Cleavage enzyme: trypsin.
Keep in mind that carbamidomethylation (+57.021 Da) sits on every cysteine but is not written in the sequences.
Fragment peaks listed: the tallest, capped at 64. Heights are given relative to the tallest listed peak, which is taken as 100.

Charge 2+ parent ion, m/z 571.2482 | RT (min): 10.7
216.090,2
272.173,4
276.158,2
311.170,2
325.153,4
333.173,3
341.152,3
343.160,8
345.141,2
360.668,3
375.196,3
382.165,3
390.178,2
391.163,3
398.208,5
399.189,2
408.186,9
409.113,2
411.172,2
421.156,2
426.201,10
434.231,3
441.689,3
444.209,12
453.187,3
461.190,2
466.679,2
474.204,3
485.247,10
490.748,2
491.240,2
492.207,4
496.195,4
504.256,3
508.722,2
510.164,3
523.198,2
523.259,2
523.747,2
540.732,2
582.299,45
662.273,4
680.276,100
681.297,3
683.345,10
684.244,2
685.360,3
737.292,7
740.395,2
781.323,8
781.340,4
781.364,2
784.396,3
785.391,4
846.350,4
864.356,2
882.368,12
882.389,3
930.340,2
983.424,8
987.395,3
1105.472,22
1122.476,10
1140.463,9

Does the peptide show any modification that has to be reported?
Yes; phosphorylation on S9.

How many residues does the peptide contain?
Peptide length = 11 residues.

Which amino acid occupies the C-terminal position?
Arginine, R.

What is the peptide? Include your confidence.
SATTTPSGS[Phospho]PR [0.99]

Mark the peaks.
[(680.28, "y6+"), (582.30, "y6-H3PO4+"), (882.37, "y8+"), (444.21, "b5-H2O+"), (683.35, "y7-H3PO4+"), (485.25, "y5-H3PO4+"), (343.16, "b4-H2O+"), (781.32, "y7+"), (983.42, "y9+"), (398.21, "y4-H3PO4+"), (496.20, "y4+"), (272.17, "y2+"), (492.21, "y9++"), (662.27, "y6-H2O+"), (784.40, "y8-H3PO4+"), (391.16, "y7++"), (382.17, "y7-H2O++"), (441.69, "y8++"), (421.16, "y3-H2O+"), (409.11, "internal-PSGS[Phospho]"), (864.36, "y8-H2O+")]

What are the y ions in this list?
y2, y4, y6, y7, y8 and y9.

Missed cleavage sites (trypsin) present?
Zero.